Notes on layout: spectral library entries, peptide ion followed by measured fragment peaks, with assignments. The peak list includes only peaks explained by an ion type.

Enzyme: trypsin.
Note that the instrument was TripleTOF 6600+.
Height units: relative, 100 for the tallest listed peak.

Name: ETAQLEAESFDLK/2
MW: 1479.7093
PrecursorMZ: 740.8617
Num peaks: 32
130.088 3 y1-NH3
147.114 8 y1
200.101 16 internal AQ
203.103 7 a2
213.084 4 b2-H2O
231.094 6 b2
260.195 7 y2
284.123 16 b3-H2O
301.152 12 internal TAQ
302.137 4 b3
412.183 38 b4-H2O
430.196 24 b4
515.280 5 a5
522.287 5 y4
525.264 24 b5-H2O
543.269 19 b5
581.290 6 y10-H2O++
609.322 22 y5
617.311 8 y11-NH3++
654.307 7 b6-H2O
672.311 8 b6
738.370 14 y6
809.400 45 y7
920.426 16 y8-H2O
938.445 100 y8
959.436 2 b9
1051.526 71 y9
1162.557 10 y10-NH3
1179.586 13 y10
1221.529 2 b11
1233.608 4 y11-NH3
1250.617 18 y11
Confidence: 0.99

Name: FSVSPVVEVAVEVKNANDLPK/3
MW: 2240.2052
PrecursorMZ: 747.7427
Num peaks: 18
120.080 31 immonium F
207.113 37 a2
217.096 18 b2-H2O
244.166 27 y2
316.164 24 b3-H2O
403.195 24 b4-H2O
421.213 28 b4
595.348 16 internal PVVEVA
771.403 13 y7
899.502 13 y8
1127.601 22 y10
1297.706 29 y12
1396.773 13 y13
1624.897 18 y15
1821.020 100 y17
1908.052 74 y18
2007.124 40 y19
2094.176 24 y20
Confidence: 0.99

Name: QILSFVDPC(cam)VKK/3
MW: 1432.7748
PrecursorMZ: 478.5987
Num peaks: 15
147.112 33 y1
215.105 22 internal VD
224.138 33 b2-H2O
316.189 66 y5++
337.228 33 b3-H2O
338.212 33 b3-NH3
472.933 50 prec-NH3+++
496.772 44 y8++
540.288 100 y9++
571.335 66 b5-H2O
631.360 99 y5
746.381 99 y6
992.542 9 y8
1079.584 44 y9
1192.643 55 y10
Confidence: 0.99

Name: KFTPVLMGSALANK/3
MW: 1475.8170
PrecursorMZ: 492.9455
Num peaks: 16
104.052 30 immonium M
261.151 9 y2
272.162 6 internal SAL
387.202 9 y8-H2O++
387.695 6 y8-NH3++
445.278 12 y4
474.265 10 b4
555.323 9 b5-H2O
573.339 99 b5
603.345 27 y6
660.363 84 y7
668.407 12 b6-H2O
686.423 100 b6
791.409 56 y8
817.462 9 b7
904.496 6 y9
Confidence: 0.99